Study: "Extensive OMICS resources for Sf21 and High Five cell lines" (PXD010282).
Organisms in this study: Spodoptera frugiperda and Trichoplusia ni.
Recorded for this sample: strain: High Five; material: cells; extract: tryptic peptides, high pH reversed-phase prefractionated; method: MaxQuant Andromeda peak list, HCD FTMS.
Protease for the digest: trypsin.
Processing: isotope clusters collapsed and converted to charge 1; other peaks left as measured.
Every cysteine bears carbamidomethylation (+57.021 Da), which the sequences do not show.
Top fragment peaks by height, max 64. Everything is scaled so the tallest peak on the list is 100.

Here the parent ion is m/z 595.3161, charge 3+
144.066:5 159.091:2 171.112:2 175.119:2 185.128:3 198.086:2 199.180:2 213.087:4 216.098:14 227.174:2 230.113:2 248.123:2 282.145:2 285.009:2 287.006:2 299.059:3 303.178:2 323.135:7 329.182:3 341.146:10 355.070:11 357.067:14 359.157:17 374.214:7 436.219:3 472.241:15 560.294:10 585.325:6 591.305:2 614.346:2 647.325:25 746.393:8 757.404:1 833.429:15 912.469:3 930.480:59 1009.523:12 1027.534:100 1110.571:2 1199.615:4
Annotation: y1 175.119; y2 303.178; y3 374.214; y4 560.294; y5 647.325; y6 746.393; y7 833.429; y8 930.480; y9 1027.534; y11 1199.615; b1 144.066; b3 359.157; b4 472.241; b5 585.325; b7 757.404; y8-H2O 912.469; y9-H2O 1009.523; y10-H2O 1110.571; y11-H2O(2+) 591.305; b2-H2O 213.087; b3-H2O 341.146; internal IA 185.128; internal SQ-H2O 198.086; internal II-CO 199.180; internal SQ 216.098; internal II 227.174; internal PPS 282.145; internal SQI 329.182; Imm-W 159.091
Possible identities:
- [Acetyl]-TSQIIATPPSVSWAQR: 0.99
Error: +0.0 ppm
Share of listed intensity explained: 87%
Cleavages seen: 13 of 15
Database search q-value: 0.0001
Protein match: Uncharacterized protein CG16817-like (LOC113492686, A0A7E5VCR1)
Position in protein: 2-17